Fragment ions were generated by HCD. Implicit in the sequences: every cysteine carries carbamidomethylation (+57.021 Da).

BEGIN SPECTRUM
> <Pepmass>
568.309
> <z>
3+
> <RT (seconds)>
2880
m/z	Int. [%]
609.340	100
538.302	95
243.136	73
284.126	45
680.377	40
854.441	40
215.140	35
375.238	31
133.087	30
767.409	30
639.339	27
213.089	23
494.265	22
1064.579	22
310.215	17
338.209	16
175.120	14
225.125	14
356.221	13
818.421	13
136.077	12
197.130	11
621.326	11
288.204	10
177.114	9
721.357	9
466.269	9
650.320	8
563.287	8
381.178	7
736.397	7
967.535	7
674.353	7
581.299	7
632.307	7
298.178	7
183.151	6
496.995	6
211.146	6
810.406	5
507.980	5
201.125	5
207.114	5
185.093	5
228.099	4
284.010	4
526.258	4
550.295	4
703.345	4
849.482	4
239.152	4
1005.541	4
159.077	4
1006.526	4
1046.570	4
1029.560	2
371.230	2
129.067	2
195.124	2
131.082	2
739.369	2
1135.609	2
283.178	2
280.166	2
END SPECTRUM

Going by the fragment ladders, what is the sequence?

Precursor m/z = 568.309, charge = 3+, neutral mass = 1701.905 Da.

Here is the y series, read from the C-terminus and starting from water plus a proton (19.018):
y1 175.120: +156.102 = R
y2 288.204: +113.084 = L/I
y3 375.238: +87.034 = S
y4 538.302: +163.064 = Y
y5 609.340: +71.038 = A
y6 680.377: +71.037 = A
y7 767.409: +87.032 = S
y8 854.441: +87.032 = S
y9 967.535: +113.094 = L/I
y10 1064.579: +97.044 = P
y11 1135.609: +71.030 = A
How far from the last y ion to MH+? 567.30 = residues not identified by this step

b-ion ladder, read starting at the N-terminus, from a single proton (1.007):
b2 243.136: +242.129 = possibly E + L/I, or K + N
b3 356.221: +113.085 = L/I
b? 639.339: +283.118 = possibly P + W
b? 736.397: +97.058 = P
b? 849.482: +113.085 = L/I

Given the precursor mass, the b ion at 356.221 and the y ion at 1135.609 break bonds that are 212.09 apart: possibly D + P

These steps get as far as <242.129>L<212.09>APLSSAAYSLR, leaving the gaps open. Leu and Ile weigh the same, so both are written L.

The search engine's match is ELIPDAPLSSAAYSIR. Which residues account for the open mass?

242.129 Da is EL, whose residues add up to 242.127.
212.09 Da is PD, whose residues add up to 212.080.
The whole peptide comes to 1701.894 Da, against 1701.905 measured.

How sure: almost certain
Assignments: 609.34 y5, 538.30 y4, 243.14 b2, 284.13 int PDA, 680.38 y6, 854.44 y8, 215.14 a2, 375.24 y3, 767.41 y7, 639.34 b6, 213.09 int PD, 494.27 int PDAPL, 1064.58 y10, 338.21 b3-H2O, 175.12 y1, 225.13 b2-H2O, 356.22 b3, 136.08 imm. Y, 621.33 b6-H2O, 288.20 y2, 381.18 int PDAP, 736.40 b7, 967.54 y9, 674.35 y13^2+, 581.30 int PDAPLS, 298.18 int PLS, 183.15 int IP-CO, 211.15 int IP, 201.13 int LS, 185.09 int PD-CO, 550.30 b5-H2O, 849.48 b8, 1005.54 b10-H2O, 159.08 int SA, 1046.57 y10-H2O, 131.08 int SA-CO, 1135.61 y11, 280.17 int PLS-H2O